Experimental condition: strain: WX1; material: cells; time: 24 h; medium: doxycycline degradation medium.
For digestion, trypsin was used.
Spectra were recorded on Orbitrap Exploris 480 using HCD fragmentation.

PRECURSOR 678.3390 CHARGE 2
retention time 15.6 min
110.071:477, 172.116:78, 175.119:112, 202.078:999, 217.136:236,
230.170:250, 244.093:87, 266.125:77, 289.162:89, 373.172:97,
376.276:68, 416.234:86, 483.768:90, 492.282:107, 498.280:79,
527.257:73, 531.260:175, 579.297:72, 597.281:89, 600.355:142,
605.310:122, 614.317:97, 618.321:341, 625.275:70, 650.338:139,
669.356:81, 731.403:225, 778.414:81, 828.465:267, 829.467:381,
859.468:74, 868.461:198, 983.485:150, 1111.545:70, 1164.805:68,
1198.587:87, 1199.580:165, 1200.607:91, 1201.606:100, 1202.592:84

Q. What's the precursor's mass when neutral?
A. 1354.663 Da [(m/z − 1.00728) × 2].

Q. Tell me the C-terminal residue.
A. Arginine, R.

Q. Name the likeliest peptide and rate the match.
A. MLQDHITVENR
Probability: 0.99

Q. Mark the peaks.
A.
ion	m/z
immonium H	110.071
y5	618.321
a2	217.136
y6	731.403
y7	868.461
y8	983.485
y1	175.119
y2	289.162
a5	597.281
y9	1111.545
b5	625.275

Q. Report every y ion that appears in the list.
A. y1, y2, y5, y6, y7, y8 and y9.

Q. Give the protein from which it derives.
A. DUF2750 domain-containing protein (AOB46_13415, A0A0N0ZU65, Chryseobacterium indologenes), residues 1 to 11.

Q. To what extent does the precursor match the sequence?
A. Against the calculated m/z of 678.3404, the error is -2.1 ppm.

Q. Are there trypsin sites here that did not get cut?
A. Missed cleavages: none.